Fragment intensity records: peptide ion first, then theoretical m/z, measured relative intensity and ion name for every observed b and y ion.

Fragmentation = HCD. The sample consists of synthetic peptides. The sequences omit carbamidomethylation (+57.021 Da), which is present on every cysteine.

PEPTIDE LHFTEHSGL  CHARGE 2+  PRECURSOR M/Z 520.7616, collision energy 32
132.102 ... 6 (y1)
189.123 ... 7 (y2)
251.150 ... 100 (b2)
276.155 ... 9 (y3)
383.188 ... 18 (b6++)
398.219 ... 15 (b3)
413.214 ... 21 (y4)
426.704 ... 13 (b7++)
455.214 ... 27 (b8++)
464.220 ... 78 (y8++)
499.266 ... 1 (b4)
542.257 ... 5 (y5)
628.309 ... 8 (b5)
643.305 ... 13 (y6)
765.368 ... 4 (b6)
790.373 ... 50 (y7)
909.421 ... 1 (b8)
927.432 ... 3 (y8)

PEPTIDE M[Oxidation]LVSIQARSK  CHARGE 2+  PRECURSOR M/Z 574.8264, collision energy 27
147.113 ... 6 (y1)
234.145 ... 5 (y2)
261.127 ... 55 (b2)
360.195 ... 70 (b3)
390.246 ... 6 (y3)
395.233 ... 4 (y7++)
444.767 ... 19 (y8++)
447.227 ... 7 (b4)
458.258 ... 2 (b8++)
461.283 ... 12 (y4)
501.309 ... 3 (y9++)
560.311 ... 3 (b5)
589.342 ... 32 (y5)
688.370 ... 2 (b6)
702.426 ... 19 (y6)
759.407 ... 1 (b7)
789.458 ... 100 (y7)
888.526 ... 59 (y8)
915.508 ... 3 (b8)
1001.610 ... 5 (y9)

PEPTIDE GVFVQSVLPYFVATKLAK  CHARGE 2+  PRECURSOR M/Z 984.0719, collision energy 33
147.113 ... 3 (y1)
157.097 ... 5 (b2)
218.150 ... 4 (y2)
304.166 ... 77 (b3)
331.234 ... 5 (y3)
403.234 ... 20 (b4)
459.329 ... 9 (y4)
531.293 ... 5 (b5)
560.377 ... 11 (y5)
569.337 ... 5 (y10++)
618.325 ... 7 (b6)
625.879 ... 1 (y11++)
631.414 ... 16 (y6)
717.393 ... 5 (b7)
730.482 ... 7 (y7)
830.477 ... 2 (b8)
877.551 ... 7 (y8)
1040.614 ... 4 (y9)
1137.667 ... 100 (y10)
1250.751 ... 47 (y11)
1336.730 ... 1 (b12)
1349.819 ... 13 (y12)
1436.851 ... 24 (y13)
1564.910 ... 9 (y14)

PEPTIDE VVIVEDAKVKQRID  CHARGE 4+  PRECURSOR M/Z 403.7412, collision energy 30
199.144 ... 15 (b2)
312.228 ... 3 (b3)
319.866 ... 4 (y8+++)
330.195 ... 1 (y5++)
379.730 ... 2 (y6++)
403.230 ... 11 (y3)
434.245 ... 2 (y11+++)
443.777 ... 8 (y7++)
479.296 ... 29 (y8++)
531.289 ... 11 (y4)
536.809 ... 25 (y9++)
601.330 ... 77 (y10++)
650.865 ... 100 (y11++)
659.383 ... 20 (y5)
707.407 ... 8 (y12++)
758.452 ... 18 (y6)
886.547 ... 4 (y7)
957.584 ... 2 (y8)
1072.611 ... 3 (y9)

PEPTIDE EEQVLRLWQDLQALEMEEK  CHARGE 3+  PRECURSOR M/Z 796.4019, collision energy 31
147.113 ... 13 (y1)
259.092 ... 19 (b2)
276.155 ... 22 (y2)
378.206 ... 1 (b6++)
389.686 ... 1 (y6++)
405.198 ... 14 (y3)
425.205 ... 8 (y7++)
486.219 ... 9 (b4)
489.234 ... 2 (y8++)
527.788 ... 3 (b8++)
536.238 ... 42 (y4)
545.776 ... 1 (y9++)
591.817 ... 6 (b9++)
599.304 ... 3 (b5)
649.330 ... 11 (b10++)
665.281 ... 45 (y5)
705.872 ... 2 (b11++)
755.405 ... 16 (b6)
760.359 ... 2 (y12++)
769.902 ... 4 (b12++)
778.365 ... 57 (y6)
805.420 ... 4 (b13++)
849.402 ... 100 (y7)
868.489 ... 21 (b7)
894.951 ... 19 (y14++)
951.493 ... 36 (y15++)
977.461 ... 57 (y8)
1001.027 ... 23 (y16++)
1054.568 ... 23 (b8)
1065.057 ... 24 (y17++)
1090.545 ... 18 (y9)
1182.627 ... 7 (b9)
1205.572 ... 24 (y10)
1297.654 ... 19 (b10)
1333.630 ... 8 (y11)
1410.738 ... 8 (b11)

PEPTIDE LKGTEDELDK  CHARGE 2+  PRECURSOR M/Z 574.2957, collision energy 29
147.113 ... 7 (y1)
242.186 ... 19 (b2)
262.140 ... 6 (y2)
299.208 ... 1 (b3)
375.224 ... 5 (y3)
504.266 ... 6 (y4)
517.754 ... 56 (y9++)
619.293 ... 4 (y5)
644.325 ... 2 (b6)
748.336 ... 4 (y6)
773.368 ... 2 (b7)
849.384 ... 6 (y7)
886.452 ... 2 (b8)
906.405 ... 100 (y8)
1001.479 ... 6 (b9)
1034.500 ... 4 (y9)

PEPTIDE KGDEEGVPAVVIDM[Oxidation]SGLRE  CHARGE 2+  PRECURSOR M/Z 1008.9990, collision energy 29
186.124 ... 2 (b2)
301.151 ... 12 (b3)
304.162 ... 1 (y2)
430.193 ... 7 (b4)
474.267 ... 3 (y4)
559.236 ... 17 (b5)
561.299 ... 3 (y5)
616.257 ... 9 (b6)
651.840 ... 1 (y12++)
708.334 ... 17 (y6)
715.326 ... 100 (b7)
812.378 ... 2 (b8)
823.361 ... 6 (y7)
883.416 ... 6 (b9)
935.472 ... 3 (b18++)
936.445 ... 10 (y8)
982.484 ... 10 (b10)
1035.514 ... 10 (y9)
1081.552 ... 5 (b11)
1134.582 ... 3 (y10)
1194.636 ... 2 (b12)
1205.620 ... 2 (y11)
1302.672 ... 53 (y12)
1309.663 ... 3 (b13)
1401.741 ... 1 (y13)
1458.762 ... 2 (y14)

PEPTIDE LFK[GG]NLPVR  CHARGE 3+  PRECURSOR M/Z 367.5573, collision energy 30
175.119 ... 24 (y1)
186.124 ... 11 (y3++)
261.160 ... 5 (b2)
274.187 ... 13 (y2)
371.240 ... 100 (y3)
484.324 ... 7 (y4)
494.290 ... 1 (y7++)
503.298 ... 6 (b3)
598.367 ... 11 (y5)
617.341 ... 5 (b4)

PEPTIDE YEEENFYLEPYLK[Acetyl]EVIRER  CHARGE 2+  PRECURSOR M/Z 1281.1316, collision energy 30
175.119 ... 46 (y1)
293.113 ... 9 (b2)
304.162 ... 13 (y2)
422.156 ... 12 (b3)
460.263 ... 4 (y3)
551.198 ... 9 (b4)
665.241 ... 12 (b5)
672.415 ... 19 (y5)
672.885 ... 100 (y10++)
737.407 ... 9 (y11++)
793.949 ... 8 (y12++)
801.458 ... 4 (y6)
812.310 ... 20 (b6)
875.480 ... 19 (y13++)
949.015 ... 16 (y14++)
971.563 ... 4 (y7)
975.373 ... 9 (b7)
1006.036 ... 49 (y15++)
1070.557 ... 45 (y16++)
1084.647 ... 3 (y8)
1088.457 ... 5 (b8)
1135.079 ... 43 (y17++)
1217.500 ... 16 (b9)
1344.763 ... 58 (y10)
1473.806 ... 4 (y11)

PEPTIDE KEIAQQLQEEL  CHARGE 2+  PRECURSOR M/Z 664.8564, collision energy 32
132.102 ... 98 (y1)
258.145 ... 29 (b2)
261.145 ... 21 (y2)
371.229 ... 73 (b3)
406.237 ... 27 (b7++)
442.266 ... 46 (b4)
470.267 ... 16 (b8++)
534.788 ... 38 (b9++)
570.325 ... 45 (b5)
698.383 ... 82 (b6)
811.467 ... 100 (b7)
939.526 ... 89 (b8)
1068.568 ... 89 (b9)

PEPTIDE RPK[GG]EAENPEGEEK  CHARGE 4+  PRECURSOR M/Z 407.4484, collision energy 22
147.113 ... 4 (y1)
254.161 ... 14 (b2)
276.155 ... 16 (y2)
313.174 ... 3 (b4++)
313.826 ... 6 (b7+++)
344.661 ... 77 (y6++)
348.693 ... 4 (b5++)
413.214 ... 15 (b6++)
462.219 ... 100 (y4)
470.236 ... 72 (b7++)
518.762 ... 21 (b8++)
591.262 ... 14 (y5)
625.342 ... 7 (b4)
688.315 ... 14 (y6)
696.379 ... 7 (b5)
825.421 ... 9 (b6)
939.464 ... 5 (b7)

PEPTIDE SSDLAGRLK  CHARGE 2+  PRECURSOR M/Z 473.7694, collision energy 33
147.113 ... 29 (y1)
175.071 ... 16 (b2)
260.197 ... 6 (y2)
290.098 ... 49 (b3)
329.224 ... 11 (y6++)
386.737 ... 8 (y7++)
403.182 ... 4 (b4)
430.253 ... 13 (y8++)
473.319 ... 50 (y4)
544.357 ... 100 (y5)
657.441 ... 40 (y6)
772.468 ... 42 (y7)
859.500 ... 5 (y8)